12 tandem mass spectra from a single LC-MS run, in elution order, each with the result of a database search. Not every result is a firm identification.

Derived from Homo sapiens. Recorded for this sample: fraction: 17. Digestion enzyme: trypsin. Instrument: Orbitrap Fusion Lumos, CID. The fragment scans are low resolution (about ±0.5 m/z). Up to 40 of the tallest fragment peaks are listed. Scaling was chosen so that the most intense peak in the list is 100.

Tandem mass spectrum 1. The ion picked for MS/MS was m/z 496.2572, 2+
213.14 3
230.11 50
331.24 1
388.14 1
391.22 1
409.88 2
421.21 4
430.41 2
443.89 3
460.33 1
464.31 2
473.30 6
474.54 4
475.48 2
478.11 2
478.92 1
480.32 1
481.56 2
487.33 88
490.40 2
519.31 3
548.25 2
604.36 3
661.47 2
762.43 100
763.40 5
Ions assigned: y2 +PN at 230.11 | b3 +[TMT6plex]-TLC[Carbamidomethyl] at 604.36 | b5 +GT at 762.43 | y2-NH3 at 213.14 | precursor-H2O 2+ at 487.33 | b5 isotope at 763.40
Putative peptide: [TMT6plex]-TLC[Carbamidomethyl]GTPN, probability 0.90; else [TMT6plex]-TIC[Carbamidomethyl]GTPN, probability 0.05
Bond coverage: 2 of 6

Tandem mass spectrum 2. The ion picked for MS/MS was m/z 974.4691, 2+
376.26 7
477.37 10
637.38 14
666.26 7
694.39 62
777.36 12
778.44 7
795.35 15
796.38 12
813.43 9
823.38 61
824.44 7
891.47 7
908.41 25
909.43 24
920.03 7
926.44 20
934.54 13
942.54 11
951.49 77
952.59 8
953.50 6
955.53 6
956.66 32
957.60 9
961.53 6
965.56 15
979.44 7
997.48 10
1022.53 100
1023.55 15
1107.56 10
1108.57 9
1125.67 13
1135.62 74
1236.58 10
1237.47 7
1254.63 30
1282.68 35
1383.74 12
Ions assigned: y1 +K[TMT6plex] at 376.26 | y2 +T at 477.37 | y3 +C[Carbamidomethyl] at 637.38 | y4 +G at 694.39 | y5 +E at 823.38 | y6 +Q at 951.49 | y7 +A at 1022.53 | y8 +L at 1135.62 | y9 +F at 1282.68 | y10 +T at 1383.74 | b6 at 666.26 | b7 +F at 813.43 | b8 +L at 926.44 | b9 +A at 997.48 | b10 +Q at 1125.67 | b11 +E at 1254.63 | y6-NH3 at 934.54 | b7-H2O at 795.35 | b8-H2O at 908.41 | b9-H2O at 979.44 | b10-H2O at 1107.56 | b11-H2O at 1236.58 | precursor-H2O 2+ at 965.56 | y5 isotope at 824.44 | y6 isotope at 952.59 | y7 isotope at 1023.55
Putative peptide: TSDFNTFLAQEGC[Carbamidomethyl]TK[TMT6plex], probability 0.99
Bond coverage: 10 of 14

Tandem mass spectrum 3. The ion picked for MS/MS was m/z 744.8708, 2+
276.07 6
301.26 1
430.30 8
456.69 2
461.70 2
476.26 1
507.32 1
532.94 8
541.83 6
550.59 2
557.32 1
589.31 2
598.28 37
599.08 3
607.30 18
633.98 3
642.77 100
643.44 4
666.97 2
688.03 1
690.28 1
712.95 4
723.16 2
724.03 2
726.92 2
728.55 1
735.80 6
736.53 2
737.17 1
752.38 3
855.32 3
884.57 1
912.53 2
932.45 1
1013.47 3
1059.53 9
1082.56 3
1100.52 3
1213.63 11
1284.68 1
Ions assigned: y2 +AW at 276.07 | y4 +SL at 476.26 | y9 at 1059.53 | b1 +[TMT6plex]-A at 301.26 | b2 +E at 430.30 | b5 +PPQ at 752.38 | b7 +C[Carbamidomethyl]T at 1013.47 | b8 +S at 1100.52 | b9 +L at 1213.63 | b10 +A at 1284.68 | b4-NH3 at 607.30 | b8-H2O at 1082.56 | precursor-H2O 2+ at 735.80
Putative peptide: [TMT6plex]-AEPPQC[Carbamidomethyl]TSLAW, probability 0.99
Bond coverage: 7 of 10

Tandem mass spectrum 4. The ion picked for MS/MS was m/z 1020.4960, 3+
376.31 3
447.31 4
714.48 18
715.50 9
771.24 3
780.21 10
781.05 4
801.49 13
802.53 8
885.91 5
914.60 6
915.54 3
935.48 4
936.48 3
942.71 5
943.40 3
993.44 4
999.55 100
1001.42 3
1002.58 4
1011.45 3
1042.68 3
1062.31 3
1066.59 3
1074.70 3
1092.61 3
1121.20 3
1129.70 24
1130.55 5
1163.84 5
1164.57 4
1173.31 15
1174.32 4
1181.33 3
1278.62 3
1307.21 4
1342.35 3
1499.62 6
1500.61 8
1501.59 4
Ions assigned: y1 +K[TMT6plex] at 376.31 | y2 +A at 447.31 | y5 +PAV at 714.48 | y6 +S at 801.49 | y7 +L at 914.60 | y8 +Q at 1042.68 | y12 2+ at 780.21 | b6 at 935.48 | b11 at 1499.62 | b14 2+ +PC[Carbamidomethyl]Q[Deamidated] at 943.40 | b17 2+ +MQL at 1129.70 | b18 2+ +S at 1173.31 | b15-H2O 2+ at 999.55 | y5 isotope at 715.50 | y6 isotope at 802.53 | y7 isotope at 915.54
Putative peptide: [TMT6plex]-GFWSDIC[Carbamidomethyl]STDTPC[Carbamidomethyl]Q[Deamidated]MQLSPAVAK[TMT6plex] as its M+1 isotope, probability 0.70; else [TMT6plex]-GFWSDIC[Carbamidomethyl]STDTPC[Carbamidomethyl]QMQ[Deamidated]LSPAVAK[TMT6plex] as its M+1 isotope, probability 0.20

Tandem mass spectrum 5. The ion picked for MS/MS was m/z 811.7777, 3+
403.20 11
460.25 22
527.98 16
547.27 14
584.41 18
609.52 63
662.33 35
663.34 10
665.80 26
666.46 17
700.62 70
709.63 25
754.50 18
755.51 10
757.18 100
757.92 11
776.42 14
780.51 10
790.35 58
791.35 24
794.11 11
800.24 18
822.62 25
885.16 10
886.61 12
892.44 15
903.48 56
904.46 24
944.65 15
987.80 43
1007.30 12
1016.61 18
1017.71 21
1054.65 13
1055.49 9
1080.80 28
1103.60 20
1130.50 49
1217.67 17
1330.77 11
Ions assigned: y3 +EVR at 403.20 | y4 +G at 460.25 | y5 +S at 547.27 | y6 +D at 662.33 | y7 +Q at 790.35 | y8 +L at 903.48 | y9 +L at 1016.61 | y10 +S at 1103.60 | y14 2+ at 776.42 | b3 +[TMT6plex]-QLI at 584.41 | b5 +GI at 754.50 | b8 +QDG at 1054.65 | b8 2+ at 527.98 | b9 +Y at 1217.67 | b10 +L at 1330.77 | b10 2+ at 665.80 | b11 2+ +S at 709.63 | b13 2+ +LL at 822.62 | b14 2+ +Q at 886.61 | b16 2+ +DS at 987.80 | b18 2+ +GE at 1080.80 | b19 2+ +V at 1130.50 | b11-H2O 2+ at 700.62 | b12-H2O 2+ at 757.18 | b17-H2O 2+ at 1007.30 | y6 isotope at 663.34 | b5 isotope at 755.51 | y7 isotope at 791.35 | y8 isotope at 904.46 | b8 isotope at 1055.49
Putative peptide: [TMT6plex]-QLIGIQDGYLSLLQDSGEVR, probability 0.99
Bond coverage: 15 of 19

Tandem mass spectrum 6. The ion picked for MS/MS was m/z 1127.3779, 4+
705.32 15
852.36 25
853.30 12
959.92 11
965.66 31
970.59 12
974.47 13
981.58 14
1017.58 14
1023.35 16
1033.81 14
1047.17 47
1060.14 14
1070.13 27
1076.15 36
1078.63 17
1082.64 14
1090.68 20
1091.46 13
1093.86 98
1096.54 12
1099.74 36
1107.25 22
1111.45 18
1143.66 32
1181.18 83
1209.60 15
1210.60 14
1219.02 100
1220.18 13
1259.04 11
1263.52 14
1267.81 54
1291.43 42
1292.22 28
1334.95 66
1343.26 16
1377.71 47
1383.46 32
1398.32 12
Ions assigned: y4 at 705.32 | y5 +M[Oxidation] at 852.36 | y6 +I at 965.66 | y7 +L at 1078.63 | y8 +M at 1209.60 | b18 2+ at 1267.81 | b20 2+ +FL at 1398.32 | b23 3+ +TDG at 1023.35 | b24 3+ +A at 1047.17 | b25 3+ +S at 1076.15 | b26 3+ +A at 1099.74 | b27 3+ +M at 1143.66 | b29 3+ +LI at 1219.02 | b31 3+ +M[Oxidation]A at 1291.43 | b33 3+ +EE at 1377.71 | y24-H2O 2+ at 1343.26 | b28 3+ or b16 2+ at 1181.18 | y5 isotope at 853.30 | y8 isotope at 1210.60
Putative peptide: [TMT6plex]-LK[TMT6plex]PAFIK[TMT6plex]PYGTVTAANSSFLTDGASAMLIM[Oxidation]AEEK[TMT6plex] as its M+1 isotope, probability 0.85; else something unlisted, probability 0.15
Bond coverage: 12 of 33

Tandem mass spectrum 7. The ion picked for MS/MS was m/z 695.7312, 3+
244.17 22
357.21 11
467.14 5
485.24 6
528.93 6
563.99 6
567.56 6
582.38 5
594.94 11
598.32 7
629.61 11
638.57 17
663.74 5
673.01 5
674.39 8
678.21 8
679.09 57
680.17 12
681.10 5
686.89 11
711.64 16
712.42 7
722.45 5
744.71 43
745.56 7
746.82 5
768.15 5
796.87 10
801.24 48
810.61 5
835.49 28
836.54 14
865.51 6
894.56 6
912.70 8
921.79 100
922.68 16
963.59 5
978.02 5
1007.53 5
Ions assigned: y2 +PQ at 244.17 | y3 +L at 357.21 | y4 +Q at 485.24 | y5 +L at 598.32 | y6 +L at 711.64 | y7 +V at 810.61 | b4 at 722.45 | b5 +L at 835.49 | b9 2+ at 594.94 | b10 2+ +S at 638.57 | b12 2+ +VL at 744.71 | b13 2+ +L at 801.24 | b15 2+ +QL at 921.79 | b10-H2O 2+ at 629.61 | b11-H2O 2+ at 679.09 | b15-H2O 2+ at 912.70 | b5 isotope at 836.54
Putative peptide: [TMT6plex]-N[Deamidated]ITYLPAGQSVLLQLPQ, probability 0.85; else something unlisted, probability 0.15
Bond coverage: 9 of 16

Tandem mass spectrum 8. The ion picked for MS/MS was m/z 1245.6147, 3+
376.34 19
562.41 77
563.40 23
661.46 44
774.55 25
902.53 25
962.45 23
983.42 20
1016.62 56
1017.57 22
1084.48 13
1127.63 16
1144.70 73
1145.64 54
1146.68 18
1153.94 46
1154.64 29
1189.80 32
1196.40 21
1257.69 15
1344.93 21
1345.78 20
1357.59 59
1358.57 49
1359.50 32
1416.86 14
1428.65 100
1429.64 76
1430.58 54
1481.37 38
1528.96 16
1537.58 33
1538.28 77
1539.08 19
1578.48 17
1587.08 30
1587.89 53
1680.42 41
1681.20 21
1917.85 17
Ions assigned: y1 +K[TMT6plex] at 376.34 | y2 +W at 562.41 | y3 +V at 661.46 | y4 +I at 774.55 | y6 +NQ at 1016.62 | y7 +Q at 1144.70 | y8 +L at 1257.69 | y9 +S at 1344.93 | y17 2+ at 1153.94 | b6 at 983.42 | b7 +T at 1084.48 | b9 +C[Carbamidomethyl]I at 1357.59 | b10 +A at 1428.65 | b22 2+ at 1416.86 | b24 2+ +QI at 1537.58 | b25 2+ +V at 1587.08 | y7-NH3 at 1127.63 | y5 or b13 2+ at 902.53 | y2 isotope at 563.40 | y6 isotope at 1017.57 | y7 isotope at 1145.64 | y9 isotope at 1345.78 | b9 isotope at 1358.57 | b10 isotope at 1429.64
Putative peptide: [TMT6plex]-YMNC[Carbamidomethyl]GQTC[Carbamidomethyl]IAPDYILC[Carbamidomethyl]EASLQNQIVWK[TMT6plex] as its M+1 isotope, probability 0.60; else [TMT6plex]-YMNC[Carbamidomethyl]GQTC[Carbamidomethyl]IAPDYILC[Carbamidomethyl]EASLQN[Deamidated]QIVWK[TMT6plex], probability 0.25; else [TMT6plex]-YMNC[Carbamidomethyl]GQTC[Carbamidomethyl]IAPDYILC[Carbamidomethyl]EASLQ[Deamidated]NQIVWK[TMT6plex], probability 0.05

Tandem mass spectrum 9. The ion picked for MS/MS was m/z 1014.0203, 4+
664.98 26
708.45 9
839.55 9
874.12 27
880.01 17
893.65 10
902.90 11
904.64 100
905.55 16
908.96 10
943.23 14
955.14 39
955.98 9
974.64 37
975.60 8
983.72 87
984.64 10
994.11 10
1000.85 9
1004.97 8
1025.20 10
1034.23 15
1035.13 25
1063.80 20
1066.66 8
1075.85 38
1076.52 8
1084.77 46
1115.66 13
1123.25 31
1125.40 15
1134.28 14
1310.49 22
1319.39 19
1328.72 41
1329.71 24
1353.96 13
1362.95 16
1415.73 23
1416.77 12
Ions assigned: y17 2+ at 904.64 | y18 2+ +T at 955.14 | y19 2+ +G at 983.72 | y20 2+ +T at 1034.23 | y21 2+ +T at 1084.77 | y22 2+ +V at 1134.28 | y26 2+ at 1319.39 | y26 3+ at 880.01 | y27 2+ +S at 1362.95 | y27 3+ at 908.96 | b6 at 839.55 | b8 +YL at 1115.66 | b10 +NV at 1328.72 | b11 +S at 1415.73 | b20 2+ at 1123.25 | y20-H2O 2+ at 1025.20 | b18-H2O 2+ at 1035.13 | b19-H2O 2+ at 1063.80 | y7-NH3 or b11 2+ at 708.45 | y19-H2O 2+ or a7 at 974.64 | b10 isotope at 1329.71 | b11 isotope at 1416.77
Putative peptide: [TMT6plex]-LLPNGDYLNVSPSDAVTTGTPPDFFSAALHPGGEPLR as its M+1 isotope, probability 0.90
Bond coverage: 10 of 36

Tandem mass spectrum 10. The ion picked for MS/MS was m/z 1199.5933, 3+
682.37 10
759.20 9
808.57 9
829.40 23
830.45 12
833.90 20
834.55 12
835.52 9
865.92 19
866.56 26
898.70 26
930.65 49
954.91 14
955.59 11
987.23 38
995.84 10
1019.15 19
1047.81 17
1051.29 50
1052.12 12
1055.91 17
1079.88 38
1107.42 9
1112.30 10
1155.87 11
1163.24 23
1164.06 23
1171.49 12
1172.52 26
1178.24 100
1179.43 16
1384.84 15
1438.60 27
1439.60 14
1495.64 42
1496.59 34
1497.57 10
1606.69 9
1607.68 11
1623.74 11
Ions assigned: y5 at 682.37 | y6 +F at 829.40 | y8 +YD at 1107.42 | y11 +PFS at 1438.60 | y12 +G at 1495.64 | y13 +Q at 1623.74 | b9 2+ at 759.20 | b10 2+ +V at 808.57 | b11 2+ +D at 865.92 | b12 2+ +E at 930.65 | b13 2+ +L at 987.23 | b14 2+ +Q at 1051.29 | b15 2+ +G at 1079.88 | y13-NH3 at 1606.69 | y6 isotope at 830.45 | y11 isotope at 1439.60 | y12 isotope at 1496.59 | y13-NH3 isotope at 1607.68
Putative peptide: [TMT6plex]-M[Oxidation]TK[TMT6plex]PPVQEMVDELQGPFSYDFSYWAR as its M+1 isotope, probability 0.50; else [TMT6plex]-MTK[TMT6plex]PPVQEM[Oxidation]VDELQGPFSYDFSYWAR as its M+1 isotope, probability 0.35

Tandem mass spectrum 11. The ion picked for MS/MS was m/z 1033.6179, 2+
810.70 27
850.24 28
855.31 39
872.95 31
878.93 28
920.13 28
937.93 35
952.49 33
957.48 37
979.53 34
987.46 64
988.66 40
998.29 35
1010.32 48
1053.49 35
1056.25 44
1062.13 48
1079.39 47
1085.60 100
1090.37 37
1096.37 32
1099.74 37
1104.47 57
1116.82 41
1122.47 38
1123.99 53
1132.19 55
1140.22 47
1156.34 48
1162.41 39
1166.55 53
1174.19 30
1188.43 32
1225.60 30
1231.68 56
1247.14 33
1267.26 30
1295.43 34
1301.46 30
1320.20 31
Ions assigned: b7 at 979.53
Putative peptide: [TMT6plex]-IAGFFLTVSPESVLK[TMT6plex], probability 0.45; else something unlisted, probability 0.55

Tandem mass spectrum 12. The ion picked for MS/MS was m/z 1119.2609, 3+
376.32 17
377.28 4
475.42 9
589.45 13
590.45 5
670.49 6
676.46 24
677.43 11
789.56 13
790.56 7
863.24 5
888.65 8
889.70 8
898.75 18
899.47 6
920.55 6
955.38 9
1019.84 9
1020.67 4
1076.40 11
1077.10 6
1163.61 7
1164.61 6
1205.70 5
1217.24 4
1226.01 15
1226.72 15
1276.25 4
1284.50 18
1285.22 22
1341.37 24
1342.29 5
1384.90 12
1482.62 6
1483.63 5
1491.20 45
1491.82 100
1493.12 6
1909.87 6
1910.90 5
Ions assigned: y1 +K[TMT6plex] at 376.32 | y2 +V at 475.42 | y3 +N at 589.45 | y4 +S at 676.46 | y5 +L at 789.56 | y6 +V at 888.65 | y9 +STE at 1205.70 | b4 at 670.49 | b6 +SY at 920.55 | b9 +GGE at 1163.61 | b14 2+ at 863.24 | b15 2+ +A at 898.75 | b16 2+ +I at 955.38 | b17 2+ +E at 1019.84 | b18 2+ +L at 1076.40 | b22 2+ at 1284.50 | b26 2+ at 1491.20 | b15-H2O 2+ at 889.70 | b21-H2O 2+ or b21-NH3 2+ at 1226.01 | y1 isotope at 377.28 | y3 isotope at 590.45 | y4 isotope at 677.43 | y5 isotope at 790.56 | b9 isotope at 1164.61
Putative peptide: [TMT6plex]-LVDISYGGEN[Deamidated]GFNQAIELSTEVLSNVK[TMT6plex], probability 0.75; else something unlisted, probability 0.25